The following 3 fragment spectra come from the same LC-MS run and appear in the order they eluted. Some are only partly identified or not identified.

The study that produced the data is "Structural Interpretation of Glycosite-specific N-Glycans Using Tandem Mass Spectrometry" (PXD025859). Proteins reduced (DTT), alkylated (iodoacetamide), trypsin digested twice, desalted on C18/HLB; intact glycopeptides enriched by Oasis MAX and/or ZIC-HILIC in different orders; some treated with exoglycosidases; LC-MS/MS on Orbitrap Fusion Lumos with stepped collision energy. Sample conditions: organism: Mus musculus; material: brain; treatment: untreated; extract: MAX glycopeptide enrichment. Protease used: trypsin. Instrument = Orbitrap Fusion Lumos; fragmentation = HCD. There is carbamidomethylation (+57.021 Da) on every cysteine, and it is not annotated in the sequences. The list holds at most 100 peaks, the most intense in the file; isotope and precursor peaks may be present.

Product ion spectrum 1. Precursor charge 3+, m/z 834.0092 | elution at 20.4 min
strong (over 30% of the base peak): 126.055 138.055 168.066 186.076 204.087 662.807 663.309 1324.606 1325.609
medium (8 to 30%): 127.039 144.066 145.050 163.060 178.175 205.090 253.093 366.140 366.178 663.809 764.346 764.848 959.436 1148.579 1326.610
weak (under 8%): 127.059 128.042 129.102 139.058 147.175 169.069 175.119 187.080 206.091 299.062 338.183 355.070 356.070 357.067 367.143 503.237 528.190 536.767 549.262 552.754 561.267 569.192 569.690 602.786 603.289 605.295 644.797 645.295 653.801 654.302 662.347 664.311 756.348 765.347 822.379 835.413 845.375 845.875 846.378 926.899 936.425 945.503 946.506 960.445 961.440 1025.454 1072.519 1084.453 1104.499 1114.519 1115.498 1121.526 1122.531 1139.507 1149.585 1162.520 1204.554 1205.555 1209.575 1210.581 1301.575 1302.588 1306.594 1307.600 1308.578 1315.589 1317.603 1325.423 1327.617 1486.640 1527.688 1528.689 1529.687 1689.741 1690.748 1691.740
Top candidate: DHIHCLGN(+1378.48)R
Est. probability: 90%
Peak identities: 204.087 (ox HexNAc) | 138.055 (ox HexNAc fragment) | 1324.606 (Y1+) | 1325.609 (Y1+ M+1) | 662.807 (Y1++) | 168.066 (ox HexNAc-2H2O) | 663.309 (Y1++ M+1) | 186.076 (ox HexNAc-H2O) | 1326.610 (Y1+ M+2) | 366.140 (ox HexHexNAc) | 764.346 (Y2++) | 253.093 (b2+) | 663.809 (Y1++ M+2) | 764.848 (Y2++ M+1) | 144.066 (ox HexNAc fragment) | 366.178 (b3+) | 205.090 (ox HexNAc M+1) | 1327.617 (Y1+ M+3) | 139.058 (ox HexNAc fragment M+1) | 845.375 (Y3++) | 1121.526 (Y0+) | 1689.741 (Y3+) | 664.311 (Y1++ M+3) | 765.347 (Y2++ M+2) | 1528.689 (Y2+ M+1) | 1527.688 (Y2+) | 845.875 (Y3++ M+1) | 1690.748 (Y3+ M+1) | 169.069 (ox HexNAc-2H2O M+1) | 1122.531 (Y0+ M+1) | 561.267 (Y0++) | 846.378 (Y3++ M+2) | 503.237 (b4+) | 1529.687 (Y2+ M+2) | 1691.740 (Y3+ M+2) | 367.143 (ox HexHexNAc M+1) | 175.119 (y1+) | 187.080 (ox HexNAc-H2O M+1) | 528.190 (ox Hex2HexNAc) | 338.183 (a3+) | 206.091 (ox HexNAc M+2)

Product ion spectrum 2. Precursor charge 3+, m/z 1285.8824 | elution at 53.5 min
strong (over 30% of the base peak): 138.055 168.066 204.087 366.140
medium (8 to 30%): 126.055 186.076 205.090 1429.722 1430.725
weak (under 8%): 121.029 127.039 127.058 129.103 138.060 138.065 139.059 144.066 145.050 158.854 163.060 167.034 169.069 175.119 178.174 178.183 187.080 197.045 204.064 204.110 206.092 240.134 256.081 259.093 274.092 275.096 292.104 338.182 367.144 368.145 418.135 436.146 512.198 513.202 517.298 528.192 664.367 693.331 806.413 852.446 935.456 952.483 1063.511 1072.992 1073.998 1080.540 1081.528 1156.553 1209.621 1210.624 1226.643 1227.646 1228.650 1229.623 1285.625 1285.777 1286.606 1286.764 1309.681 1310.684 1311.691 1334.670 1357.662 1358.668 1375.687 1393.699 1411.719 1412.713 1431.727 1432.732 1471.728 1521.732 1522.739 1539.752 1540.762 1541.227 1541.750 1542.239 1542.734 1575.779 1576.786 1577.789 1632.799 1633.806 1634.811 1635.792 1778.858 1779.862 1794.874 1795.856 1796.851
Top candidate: no confident match

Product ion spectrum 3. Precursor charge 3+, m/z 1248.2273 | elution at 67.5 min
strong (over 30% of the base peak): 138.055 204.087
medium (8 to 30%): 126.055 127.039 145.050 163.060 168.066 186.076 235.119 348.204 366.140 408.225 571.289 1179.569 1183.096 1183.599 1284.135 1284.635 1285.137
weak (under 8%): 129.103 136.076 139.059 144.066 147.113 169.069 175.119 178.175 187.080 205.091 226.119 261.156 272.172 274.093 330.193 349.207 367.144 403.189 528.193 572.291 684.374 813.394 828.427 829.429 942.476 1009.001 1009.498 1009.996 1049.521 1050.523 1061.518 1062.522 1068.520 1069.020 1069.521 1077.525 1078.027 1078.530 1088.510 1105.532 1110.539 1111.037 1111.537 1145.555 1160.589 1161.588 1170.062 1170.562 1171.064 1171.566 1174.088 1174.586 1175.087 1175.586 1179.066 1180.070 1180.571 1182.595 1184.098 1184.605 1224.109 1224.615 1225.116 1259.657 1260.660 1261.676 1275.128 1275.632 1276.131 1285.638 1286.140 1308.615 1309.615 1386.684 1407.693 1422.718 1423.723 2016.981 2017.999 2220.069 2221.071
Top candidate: LPHPWSGTGQVVYNGSIYFNK plus an N-glycan near 1378 Da; its composition is open
Est. probability: 90%
Peak identities: 204.087 (ox HexNAc) | 138.055 (ox HexNAc fragment) | 168.066 (ox HexNAc-2H2O) | 186.076 (ox HexNAc-H2O) | 1284.635 (Y1++ M+1) | 1285.137 (Y1++ M+2) | 348.204 (b3+) | 1284.135 (Y1++) | 1183.096 (Y0++ M+1) | 366.140 (ox HexHexNAc) | 571.289 (y4+) | 1183.599 (Y0++ M+2) | 408.225 (y3+) | 235.119 (int PH) | 1182.595 (Y0++) | 205.091 (ox HexNAc M+1) | 144.066 (ox HexNAc fragment) | 1259.657 (b12+) | 1285.638 (Y1++ M+3) | 261.156 (y2+) | 1160.589 (b11+) | 1260.660 (b12+ M+1) | 1078.027 (y19++ M+1) | 828.427 (y7+) | 139.059 (ox HexNAc fragment M+1) | 1061.518 (b10+) | 129.103 (y1-H2O+) | 1161.588 (b11+ M+1) | 572.291 (y4+ M+1) | 1069.020 (y19-H2O++ M+1) | 1077.525 (y19++) | 1422.718 (b13+) | 1069.521 (y19-H2O++ M+2) | 1184.098 (Y0++ M+3) | 330.193 (b3-H2O+) | 1105.532 (y9+) | 1062.522 (b10+ M+1) | 349.207 (b3+ M+1) | 1068.520 (y19-H2O++) | 136.076 (imm(Y)) | 1423.723 (b13+ M+1) | 1078.530 (y19++ M+2) | 169.069 (ox HexNAc-2H2O M+1) | 829.429 (y7+ M+1) | 147.113 (y1+) | 1009.498 (y18++ M+1) | 367.144 (ox HexHexNAc M+1) | 684.374 (y5+) | 2017.999 (y18+ M+1) | 942.476 (y8+) | 187.080 (ox HexNAc-H2O M+1) | 1009.001 (y18++) | 528.193 (ox Hex2HexNAc) | 2016.981 (y18+) | 1009.996 (y18++ M+2) | 1088.510 (y9-NH3+)